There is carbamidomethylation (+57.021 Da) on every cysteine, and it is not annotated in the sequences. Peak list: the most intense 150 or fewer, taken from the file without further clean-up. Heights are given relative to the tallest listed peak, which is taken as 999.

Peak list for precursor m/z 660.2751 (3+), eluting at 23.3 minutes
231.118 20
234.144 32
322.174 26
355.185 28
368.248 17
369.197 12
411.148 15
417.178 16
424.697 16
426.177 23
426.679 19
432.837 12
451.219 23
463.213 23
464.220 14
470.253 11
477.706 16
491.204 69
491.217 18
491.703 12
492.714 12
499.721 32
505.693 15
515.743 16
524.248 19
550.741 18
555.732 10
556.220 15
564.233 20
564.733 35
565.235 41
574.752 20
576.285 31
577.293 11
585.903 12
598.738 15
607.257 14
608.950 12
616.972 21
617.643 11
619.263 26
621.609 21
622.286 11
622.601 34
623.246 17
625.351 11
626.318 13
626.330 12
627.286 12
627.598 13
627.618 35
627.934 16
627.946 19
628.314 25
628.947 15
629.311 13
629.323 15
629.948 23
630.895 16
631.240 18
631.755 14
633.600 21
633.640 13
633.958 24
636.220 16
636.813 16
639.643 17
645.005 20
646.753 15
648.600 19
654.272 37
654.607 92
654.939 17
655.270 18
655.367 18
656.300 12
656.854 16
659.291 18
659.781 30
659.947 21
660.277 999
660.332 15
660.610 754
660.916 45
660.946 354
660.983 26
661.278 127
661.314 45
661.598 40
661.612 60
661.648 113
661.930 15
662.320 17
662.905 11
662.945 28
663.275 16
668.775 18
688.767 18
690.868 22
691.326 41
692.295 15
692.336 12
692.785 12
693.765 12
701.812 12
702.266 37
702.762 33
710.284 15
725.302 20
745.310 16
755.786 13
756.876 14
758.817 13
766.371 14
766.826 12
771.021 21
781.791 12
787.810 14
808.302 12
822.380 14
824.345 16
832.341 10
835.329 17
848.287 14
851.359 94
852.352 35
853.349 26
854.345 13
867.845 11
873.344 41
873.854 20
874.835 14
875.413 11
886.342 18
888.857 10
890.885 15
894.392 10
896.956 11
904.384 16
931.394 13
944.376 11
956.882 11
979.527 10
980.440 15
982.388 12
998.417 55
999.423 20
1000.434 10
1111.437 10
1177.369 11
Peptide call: KRT[Phospho]EEQEFCDLNDSK 99%
Formula: C77H124N23O34PS; Precursor error: -5.3 ppm; Intensity explained: 64%; Bonds covered: 8 of 14; From protein: tRNA-uridine aminocarboxypropyltransferase 1 (DTWD1, Q8N5C7); Location: 179-193; Observed mass: 1977.803 Da; Residues the ladder does not order: K1-E4, E5-Q6, N12-D13, S14-K15
Fragment assignments: 234.144 y2; 417.178 y7-18^2+; 426.177 y7^2+; 426.679 y7^2+ M+1; 463.213 y4; 464.220 y4 M+1; 491.204 b7^2+; 491.703 b7^2+ M+1; 499.721 y8^2+; 515.743 b8-98^2+; 555.732 b8-18^2+; 556.220 b8-17^2+; 564.233 y9^2+; 564.733 b8^2+; 565.235 b8^2+ M+1; 576.285 y5; 577.293 y5 M+1; 619.263 y10-18^2+; 626.330 b5-98; 627.618 p-98^3+; 654.272 p-18^3+; 654.607 p-17^3+; 654.939 p-17^3+ M+1; 655.270 p-17^3+ M+2; 660.277 p^3+; 660.610 p^3+ M+1; 660.946 p^3+ M+2; 661.278 p^3+ M+3; 691.326 y6; 692.785 y11^2+; 693.765 b10-17^2+; 702.266 b10^2+; 702.762 b10^2+ M+1; 758.817 b11^2+; 766.826 b12-98^2+; 824.345 b13-98^2+; 835.329 b6-17; 851.359 y7; 852.352 b6; 853.349 b6 M+1; 854.345 b6 M+2; 873.344 b13^2+; 998.417 y8; 999.423 y8 M+1; 1000.434 y8 M+2; 1111.437 b8-17

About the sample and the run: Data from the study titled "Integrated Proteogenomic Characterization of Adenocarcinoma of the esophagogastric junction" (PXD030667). Sample from Homo sapiens. Digestion: trypsin. The spectra were recorded on autoflex.